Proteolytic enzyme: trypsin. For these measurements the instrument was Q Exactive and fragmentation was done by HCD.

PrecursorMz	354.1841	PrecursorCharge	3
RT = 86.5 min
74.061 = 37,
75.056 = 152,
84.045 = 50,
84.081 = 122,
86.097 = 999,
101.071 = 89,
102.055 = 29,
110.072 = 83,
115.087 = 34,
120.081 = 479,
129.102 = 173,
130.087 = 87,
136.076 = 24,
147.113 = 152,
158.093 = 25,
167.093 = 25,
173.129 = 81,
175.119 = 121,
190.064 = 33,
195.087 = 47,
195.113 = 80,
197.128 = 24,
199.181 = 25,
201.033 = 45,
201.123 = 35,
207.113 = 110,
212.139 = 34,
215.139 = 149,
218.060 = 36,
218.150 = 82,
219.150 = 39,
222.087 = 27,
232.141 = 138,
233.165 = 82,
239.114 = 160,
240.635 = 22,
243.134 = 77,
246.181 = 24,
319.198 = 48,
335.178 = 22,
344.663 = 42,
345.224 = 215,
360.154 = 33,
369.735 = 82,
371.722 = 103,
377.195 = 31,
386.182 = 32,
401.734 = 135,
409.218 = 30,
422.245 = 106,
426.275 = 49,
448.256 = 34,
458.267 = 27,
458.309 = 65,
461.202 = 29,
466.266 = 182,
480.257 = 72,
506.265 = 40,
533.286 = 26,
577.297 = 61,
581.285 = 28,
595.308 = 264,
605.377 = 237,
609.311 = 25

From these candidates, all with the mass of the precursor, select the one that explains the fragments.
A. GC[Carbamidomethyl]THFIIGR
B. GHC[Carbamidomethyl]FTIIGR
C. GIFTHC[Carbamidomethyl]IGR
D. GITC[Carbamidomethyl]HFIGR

Option A.

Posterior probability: 99%
Peak labels: 175.119 (y(1)) | 232.141 (y(2)) | 345.224 (y(3)) | 458.309 (y(4)) | 605.377 (y(5)) | 371.722 (y(6)++) | 422.245 (y(7)++) | 335.178 (y(8)+++) | 218.060 (b(2)) | 158.093 (y(1)-NH3) | 190.064 (a(2)) | 239.114 (int. TH) | 386.182 (int. THF) | 74.061 (immonium T) | 86.097 (immonium L/I) | 110.072 (immonium H) | 120.081 (immonium F)